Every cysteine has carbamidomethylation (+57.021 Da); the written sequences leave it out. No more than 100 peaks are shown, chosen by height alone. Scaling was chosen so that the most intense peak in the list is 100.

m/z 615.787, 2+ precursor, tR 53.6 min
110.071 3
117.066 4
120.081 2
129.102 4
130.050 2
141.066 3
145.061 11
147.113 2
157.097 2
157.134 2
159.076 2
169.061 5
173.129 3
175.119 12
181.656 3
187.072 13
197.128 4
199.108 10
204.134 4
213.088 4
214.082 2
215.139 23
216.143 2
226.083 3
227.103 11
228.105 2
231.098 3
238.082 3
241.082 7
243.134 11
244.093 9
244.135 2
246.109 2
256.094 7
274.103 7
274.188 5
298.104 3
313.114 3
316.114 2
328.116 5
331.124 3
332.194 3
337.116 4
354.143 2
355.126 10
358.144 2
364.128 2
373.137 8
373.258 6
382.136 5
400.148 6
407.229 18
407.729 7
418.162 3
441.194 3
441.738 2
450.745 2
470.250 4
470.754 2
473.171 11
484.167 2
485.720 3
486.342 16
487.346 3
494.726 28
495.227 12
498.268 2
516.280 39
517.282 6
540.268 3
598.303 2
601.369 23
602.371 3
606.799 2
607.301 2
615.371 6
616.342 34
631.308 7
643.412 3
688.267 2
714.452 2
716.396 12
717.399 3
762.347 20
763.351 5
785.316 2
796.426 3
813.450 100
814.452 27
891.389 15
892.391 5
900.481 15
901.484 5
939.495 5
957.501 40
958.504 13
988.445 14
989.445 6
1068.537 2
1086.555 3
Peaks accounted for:
m/z 147.11: y1
m/z 204.13: y2
m/z 332.19: y4
m/z 516.28: y6
m/z 631.31: y7
m/z 762.35: y8
m/z 891.39: y9
m/z 988.45: y10
m/z 494.73: y10 2+
m/z 243.13: b2
m/z 129.10: y1-H2O
m/z 498.27: y6-H2O
m/z 485.72: y10-H2O 2+
m/z 215.14: a2
m/z 358.14: internal PEM
m/z 473.17: internal PEMD
m/z 216.14: a2 M+1
m/z 244.14: b2 M+1
m/z 495.23: y10 2+ M+1
m/z 517.28: y6 M+1
m/z 763.35: y8 M+1
m/z 892.39: y9 M+1
m/z 989.45: y10 M+1
Best hit: ELPEMDPSGAGK
How sure: very strong, 99%
Intensity explained: 28%
Bond coverage: 8 of 11
Observed mass: 1229.559 Da
Probable second peptide in the scan: SGEGSPDDLVVR, 2+, precursor 615.80. Ions: b2 145.06, y1 175.12, b3 274.10, y2 274.19, b4 331.12, y3 373.26, y4 486.34, y5 601.37, y6 716.40, y7 813.45, y8 900.48, y9 957.50

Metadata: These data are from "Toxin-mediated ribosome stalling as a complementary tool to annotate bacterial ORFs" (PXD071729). Organism(s): Mycobacterium tuberculosis H37Rv. enzyme=trypsin. Instrument: Orbitrap Eclipse.